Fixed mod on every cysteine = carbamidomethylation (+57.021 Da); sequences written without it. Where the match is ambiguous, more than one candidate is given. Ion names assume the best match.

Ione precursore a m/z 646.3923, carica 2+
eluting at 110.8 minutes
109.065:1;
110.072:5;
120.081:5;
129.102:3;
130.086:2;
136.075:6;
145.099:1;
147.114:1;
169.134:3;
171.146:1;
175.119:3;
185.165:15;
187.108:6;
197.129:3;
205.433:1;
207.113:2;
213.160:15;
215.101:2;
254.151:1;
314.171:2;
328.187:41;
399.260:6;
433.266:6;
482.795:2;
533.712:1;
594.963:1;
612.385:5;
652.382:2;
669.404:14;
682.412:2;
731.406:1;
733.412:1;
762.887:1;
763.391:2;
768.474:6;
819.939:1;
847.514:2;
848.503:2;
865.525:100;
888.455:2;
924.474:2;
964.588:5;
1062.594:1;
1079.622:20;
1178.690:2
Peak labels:
y(1): 175.119
y(6): 612.385
y(7): 669.404
y(8): 768.474
y(9): 865.525
y(9)^2: 433.266
y(10): 964.588
y(11): 1079.622
y(12): 1178.690
b(2): 213.160
b(3): 328.187
y(7)-NH3: 652.382
y(9)-NH3: 848.503
y(11)-NH3: 1062.594
a(2): 185.165
int VP-CO: 169.134
int VD-CO: 187.108
int VP: 197.129
int VD: 215.101
int PVG: 254.151
int VDV: 314.171
Leading candidate: IVDVPVGPGLLGR 99%
Elemental formula: C59H102N16O16
Calculated monoisotopic mass: 1290.7660 Da
Precursor mass error: +3.2 ppm
Protein match: ATP synthase subunit alpha, mitochondrial (ATP1, P07251)
Residues: 131-143
Observed mass: 1290.770 Da
Peptide ends: one end was not made by the enzyme

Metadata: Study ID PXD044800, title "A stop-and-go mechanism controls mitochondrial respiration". Sample source (organism): Saccharomyces cerevisiae. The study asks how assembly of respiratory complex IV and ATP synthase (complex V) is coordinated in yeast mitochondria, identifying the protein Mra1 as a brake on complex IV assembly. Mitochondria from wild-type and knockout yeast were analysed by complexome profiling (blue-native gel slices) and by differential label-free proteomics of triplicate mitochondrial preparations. Experimental condition: material: mitochondria. Protein cleavage by trypsin. MS/MS acquired on Orbitrap Exploris 480.